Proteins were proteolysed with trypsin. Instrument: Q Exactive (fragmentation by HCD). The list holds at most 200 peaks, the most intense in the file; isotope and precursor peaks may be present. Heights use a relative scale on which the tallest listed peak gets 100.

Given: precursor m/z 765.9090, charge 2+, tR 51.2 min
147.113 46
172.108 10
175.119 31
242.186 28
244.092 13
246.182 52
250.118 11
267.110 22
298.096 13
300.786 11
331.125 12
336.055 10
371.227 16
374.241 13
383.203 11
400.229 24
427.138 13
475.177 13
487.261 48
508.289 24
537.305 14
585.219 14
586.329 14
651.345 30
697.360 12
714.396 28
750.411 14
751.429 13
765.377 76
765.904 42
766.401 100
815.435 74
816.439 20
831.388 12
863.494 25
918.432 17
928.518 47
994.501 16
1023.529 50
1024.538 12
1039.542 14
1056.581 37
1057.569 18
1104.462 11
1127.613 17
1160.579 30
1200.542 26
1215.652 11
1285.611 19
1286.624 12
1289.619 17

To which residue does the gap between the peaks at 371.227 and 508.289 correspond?
Observed 137.062, residue mass 137.059, matched to histidine (H).

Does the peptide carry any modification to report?
Yes. Modification list: carbamidomethylation on C5.

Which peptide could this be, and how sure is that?
LKEHC[Carbamidomethyl]IVNYQVK - 0.99

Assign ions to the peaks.
y1 147.113 | b2 242.186 | y2 246.182 | b3 371.227 | y3 374.241 | internal-EHC[Carbamidomethyl] 427.138 | b4 508.289 | y4 537.305 | y5 651.345 | y6 750.411 | precursor^2+ 765.904 | y7 863.494 | b8 994.501 | y8 1023.529 | y8 13C 1024.538 | y9 1160.579 | b10 1285.611 | b10 13C 1286.624 | y10 1289.619